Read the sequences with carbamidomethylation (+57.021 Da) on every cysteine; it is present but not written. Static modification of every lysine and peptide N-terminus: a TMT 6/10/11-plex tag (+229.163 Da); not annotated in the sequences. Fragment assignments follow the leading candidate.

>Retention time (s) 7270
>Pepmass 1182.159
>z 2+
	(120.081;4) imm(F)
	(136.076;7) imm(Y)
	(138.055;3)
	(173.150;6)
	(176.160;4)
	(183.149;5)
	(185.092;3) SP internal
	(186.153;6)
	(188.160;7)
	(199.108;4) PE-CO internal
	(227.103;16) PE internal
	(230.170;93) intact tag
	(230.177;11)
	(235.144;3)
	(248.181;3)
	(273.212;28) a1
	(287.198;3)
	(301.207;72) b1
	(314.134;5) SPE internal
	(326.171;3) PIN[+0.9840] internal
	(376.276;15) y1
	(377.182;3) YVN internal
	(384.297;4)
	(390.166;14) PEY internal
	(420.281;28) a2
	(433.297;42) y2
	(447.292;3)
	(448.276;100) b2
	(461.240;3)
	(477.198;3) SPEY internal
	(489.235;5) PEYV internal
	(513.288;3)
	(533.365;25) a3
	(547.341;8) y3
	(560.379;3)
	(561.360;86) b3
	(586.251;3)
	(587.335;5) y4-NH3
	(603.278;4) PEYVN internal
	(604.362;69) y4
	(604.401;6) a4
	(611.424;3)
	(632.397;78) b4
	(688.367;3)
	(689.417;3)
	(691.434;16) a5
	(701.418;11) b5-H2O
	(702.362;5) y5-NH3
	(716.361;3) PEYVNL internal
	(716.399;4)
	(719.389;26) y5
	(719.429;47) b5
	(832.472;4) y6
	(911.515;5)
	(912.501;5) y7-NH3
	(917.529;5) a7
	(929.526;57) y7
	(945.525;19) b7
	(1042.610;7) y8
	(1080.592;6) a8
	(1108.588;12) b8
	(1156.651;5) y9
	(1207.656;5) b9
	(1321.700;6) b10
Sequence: AFLASPEYVNLPIN[+0.9840]GNGK
Assignment confidence: secure
Modifications: deamidation on N14
Chemical formula: C103[13C]8H173N23[15N]2O31
Bond coverage: 16 of 17
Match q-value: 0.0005
From protein: Glutathione S-transferase P (GSTP1, P09211)
Residues: 192-209
Protein's organism: Homo sapiens
Residues the ladder does not order: P6-E7

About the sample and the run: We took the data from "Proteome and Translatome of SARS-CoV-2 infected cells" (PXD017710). Sample species: Homo sapiens. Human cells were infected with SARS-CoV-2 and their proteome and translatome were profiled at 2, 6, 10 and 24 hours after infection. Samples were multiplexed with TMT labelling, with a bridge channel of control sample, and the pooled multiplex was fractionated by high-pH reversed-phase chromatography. The enzyme used for digestion was trypsin. Data were collected with HCD fragmentation on Q Exactive HF.